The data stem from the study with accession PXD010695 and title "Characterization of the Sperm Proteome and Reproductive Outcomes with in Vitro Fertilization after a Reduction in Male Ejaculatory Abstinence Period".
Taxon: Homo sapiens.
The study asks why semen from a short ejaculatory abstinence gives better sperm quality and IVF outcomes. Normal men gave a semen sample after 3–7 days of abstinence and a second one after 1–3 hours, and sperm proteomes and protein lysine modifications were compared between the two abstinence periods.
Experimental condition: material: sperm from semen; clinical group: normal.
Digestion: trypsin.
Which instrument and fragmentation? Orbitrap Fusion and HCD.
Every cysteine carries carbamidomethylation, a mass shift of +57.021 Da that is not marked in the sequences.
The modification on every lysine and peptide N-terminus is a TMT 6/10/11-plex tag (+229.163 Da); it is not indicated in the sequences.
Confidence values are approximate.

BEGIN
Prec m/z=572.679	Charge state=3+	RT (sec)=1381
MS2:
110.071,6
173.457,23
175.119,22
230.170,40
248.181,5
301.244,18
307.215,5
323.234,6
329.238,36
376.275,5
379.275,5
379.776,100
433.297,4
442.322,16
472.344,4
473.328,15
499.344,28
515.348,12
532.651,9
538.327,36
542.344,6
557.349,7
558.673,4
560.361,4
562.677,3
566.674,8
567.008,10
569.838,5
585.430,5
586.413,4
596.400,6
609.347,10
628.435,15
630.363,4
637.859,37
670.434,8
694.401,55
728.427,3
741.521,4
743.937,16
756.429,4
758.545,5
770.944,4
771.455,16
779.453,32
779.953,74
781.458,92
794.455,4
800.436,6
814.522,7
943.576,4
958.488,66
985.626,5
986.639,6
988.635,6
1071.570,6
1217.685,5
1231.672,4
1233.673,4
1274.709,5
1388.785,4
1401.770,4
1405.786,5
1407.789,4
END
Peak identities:
| m/z | ion |
|---|---|
| 175.119 | y1 |
| 230.170 | whole tag |
| 301.244 | a1 |
| 323.234 | y3++ |
| 329.238 | b1 |
| 379.776 | y4++ |
| 442.322 | b2 |
| 499.344 | b3 |
| 515.348 | y2-NH3 |
| 566.674 | p-H2O+++ |
| 567.008 | p-NH3+++ |
| 596.400 | b4 |
| 609.347 | y8++ |
| 628.435 | y3-NH3 |
| 637.859 | y9++ |
| 694.401 | y10++ |
| 741.521 | y4-NH3 |
| 756.429 | b5 |
| 758.545 | y4 |
| 771.455 | b10++ |
| 943.576 | y6-NH3 |
| 958.488 | b7 |
| 1071.570 | b8 |
| 1217.685 | y8 |
| 1274.709 | y9 |
Suggested sequence: VLGPCSDILKR - confident, 99%
Formula: C70[13C]8H136N18[15N]2O20S
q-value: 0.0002
Source protein: cAMP-dependent protein kinase type I-alpha regulatory subunit (PRKAR1A, P10644)
Protein positions: 358-368
Order not shown by the fragments: S6-D7, L9-K10